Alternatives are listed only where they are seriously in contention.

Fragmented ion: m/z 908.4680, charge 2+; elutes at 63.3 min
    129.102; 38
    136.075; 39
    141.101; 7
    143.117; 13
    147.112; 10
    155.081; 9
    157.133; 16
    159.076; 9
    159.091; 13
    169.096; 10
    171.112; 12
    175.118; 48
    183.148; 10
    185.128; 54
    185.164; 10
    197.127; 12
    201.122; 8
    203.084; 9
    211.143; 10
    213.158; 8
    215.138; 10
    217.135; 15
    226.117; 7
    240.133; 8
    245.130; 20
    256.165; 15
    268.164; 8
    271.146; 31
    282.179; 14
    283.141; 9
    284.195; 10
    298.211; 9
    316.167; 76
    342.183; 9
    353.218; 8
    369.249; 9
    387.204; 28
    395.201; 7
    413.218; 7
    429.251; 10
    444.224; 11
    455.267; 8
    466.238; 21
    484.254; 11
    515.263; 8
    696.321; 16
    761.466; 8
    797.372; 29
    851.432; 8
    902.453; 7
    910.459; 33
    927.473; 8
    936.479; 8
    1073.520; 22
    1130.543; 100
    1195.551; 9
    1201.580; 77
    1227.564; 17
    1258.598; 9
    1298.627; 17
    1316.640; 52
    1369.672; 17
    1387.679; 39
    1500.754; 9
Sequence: IAM[Oxidation]LAVAGYLTTEAGYR
Reliability: strong
Calculated monoisotopic mass: 1814.9237 Da; Bond coverage: 10 of 16; From protein: Protein fucoxanthin chlorophyll a/c protein (PTTT1_LOCUS50574, A0A8J9X892); Protein positions: 74-90; Protein's organism: Phaeodactylum tricornutum
Assigned peaks: 136.08 imm(Y), 157.13 a2+, 175.12 y1+, 185.13 b2+, 268.16 b3-CH4SO+, 284.20 internal-LAV, 395.20 y3+, 466.24 y4+, 696.32 y6+, 797.37 y7+, 910.46 y8+, 1073.52 y9+, 1130.54 y10+, 1201.58 y11+

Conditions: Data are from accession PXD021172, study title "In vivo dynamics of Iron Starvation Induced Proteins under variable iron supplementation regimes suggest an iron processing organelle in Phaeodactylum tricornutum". Sampled organism(s): Phaeodactylum tricornutum. Sample details: material: cells. The proteins had been digested by trypsin. Mass spectrometer used: Q Exactive Plus.